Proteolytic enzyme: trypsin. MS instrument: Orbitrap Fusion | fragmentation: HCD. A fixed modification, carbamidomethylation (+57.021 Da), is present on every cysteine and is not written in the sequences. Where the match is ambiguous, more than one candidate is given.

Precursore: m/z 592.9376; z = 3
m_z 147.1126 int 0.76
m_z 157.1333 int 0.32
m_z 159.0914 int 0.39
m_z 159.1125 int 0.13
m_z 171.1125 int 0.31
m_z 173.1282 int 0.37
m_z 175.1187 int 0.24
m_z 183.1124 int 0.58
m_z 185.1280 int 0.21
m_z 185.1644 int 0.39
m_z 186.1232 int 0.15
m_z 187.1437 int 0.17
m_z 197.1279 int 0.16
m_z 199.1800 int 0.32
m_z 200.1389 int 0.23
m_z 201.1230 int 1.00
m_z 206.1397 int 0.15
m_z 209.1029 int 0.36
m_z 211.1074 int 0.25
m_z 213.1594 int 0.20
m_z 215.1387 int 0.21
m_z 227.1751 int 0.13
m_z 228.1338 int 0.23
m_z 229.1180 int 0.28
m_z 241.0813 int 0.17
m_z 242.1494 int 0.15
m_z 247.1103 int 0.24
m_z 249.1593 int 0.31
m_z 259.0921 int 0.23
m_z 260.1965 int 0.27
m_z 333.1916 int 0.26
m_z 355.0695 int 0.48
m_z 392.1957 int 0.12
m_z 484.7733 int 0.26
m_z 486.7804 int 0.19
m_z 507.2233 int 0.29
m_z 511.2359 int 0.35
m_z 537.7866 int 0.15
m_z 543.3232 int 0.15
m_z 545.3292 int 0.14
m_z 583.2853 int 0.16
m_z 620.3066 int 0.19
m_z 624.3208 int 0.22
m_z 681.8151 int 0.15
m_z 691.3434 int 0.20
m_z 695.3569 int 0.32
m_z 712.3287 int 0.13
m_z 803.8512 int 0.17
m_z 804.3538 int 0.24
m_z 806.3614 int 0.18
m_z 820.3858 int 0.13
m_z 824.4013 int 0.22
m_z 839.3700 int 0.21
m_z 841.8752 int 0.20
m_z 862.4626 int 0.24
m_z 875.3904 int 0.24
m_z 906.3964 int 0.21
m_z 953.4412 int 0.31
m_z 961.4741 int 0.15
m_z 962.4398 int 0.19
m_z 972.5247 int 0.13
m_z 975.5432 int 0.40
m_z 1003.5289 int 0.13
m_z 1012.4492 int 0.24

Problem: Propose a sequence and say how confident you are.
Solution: VADEHNVHYESYWK
Chance of being right: 99%

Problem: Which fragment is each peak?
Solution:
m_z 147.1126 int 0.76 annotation y1
m_z 157.1333 int 0.32 annotation ?
m_z 159.0914 int 0.39 annotation imm. W
m_z 159.1125 int 0.13 annotation ?
m_z 171.1125 int 0.31 annotation b2
m_z 173.1282 int 0.37 annotation ?
m_z 175.1187 int 0.24 annotation ?
m_z 183.1124 int 0.58 annotation ?
m_z 185.1280 int 0.21 annotation ?
m_z 185.1644 int 0.39 annotation ?
m_z 186.1232 int 0.15 annotation ?
m_z 187.1437 int 0.17 annotation ?
m_z 197.1279 int 0.16 annotation ?
m_z 199.1800 int 0.32 annotation ?
m_z 200.1389 int 0.23 annotation ?
m_z 201.1230 int 1.00 annotation ?
m_z 206.1397 int 0.15 annotation ?
m_z 209.1029 int 0.36 annotation ?
m_z 211.1074 int 0.25 annotation ?
m_z 213.1594 int 0.20 annotation ?
m_z 215.1387 int 0.21 annotation ?
m_z 227.1751 int 0.13 annotation ?
m_z 228.1338 int 0.23 annotation ?
m_z 229.1180 int 0.28 annotation ?
m_z 241.0813 int 0.17 annotation ?
m_z 242.1494 int 0.15 annotation ?
m_z 247.1103 int 0.24 annotation ?
m_z 249.1593 int 0.31 annotation ?
m_z 259.0921 int 0.23 annotation ?
m_z 260.1965 int 0.27 annotation ?
m_z 333.1916 int 0.26 annotation y2
m_z 355.0695 int 0.48 annotation ?
m_z 392.1957 int 0.12 annotation ?
m_z 484.7733 int 0.26 annotation ?
m_z 486.7804 int 0.19 annotation ?
m_z 507.2233 int 0.29 annotation ?
m_z 511.2359 int 0.35 annotation ?
m_z 537.7866 int 0.15 annotation ?
m_z 543.3232 int 0.15 annotation ?
m_z 545.3292 int 0.14 annotation ?
m_z 583.2853 int 0.16 annotation y4
m_z 620.3066 int 0.19 annotation ?
m_z 624.3208 int 0.22 annotation ?
m_z 681.8151 int 0.15 annotation y10++
m_z 691.3434 int 0.20 annotation ?
m_z 695.3569 int 0.32 annotation ?
m_z 712.3287 int 0.13 annotation y5
m_z 803.8512 int 0.17 annotation y12++
m_z 804.3538 int 0.24 annotation y12++ isotope
m_z 806.3614 int 0.18 annotation ?
m_z 820.3858 int 0.13 annotation ?
m_z 824.4013 int 0.22 annotation ?
m_z 839.3700 int 0.21 annotation y13++
m_z 841.8752 int 0.20 annotation ?
m_z 862.4626 int 0.24 annotation ?
m_z 875.3904 int 0.24 annotation y6
m_z 906.3964 int 0.21 annotation ?
m_z 953.4412 int 0.31 annotation ?
m_z 961.4741 int 0.15 annotation ?
m_z 962.4398 int 0.19 annotation ?
m_z 972.5247 int 0.13 annotation ?
m_z 975.5432 int 0.40 annotation ?
m_z 1003.5289 int 0.13 annotation ?
m_z 1012.4492 int 0.24 annotation y7

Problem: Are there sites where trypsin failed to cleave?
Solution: Count: 0.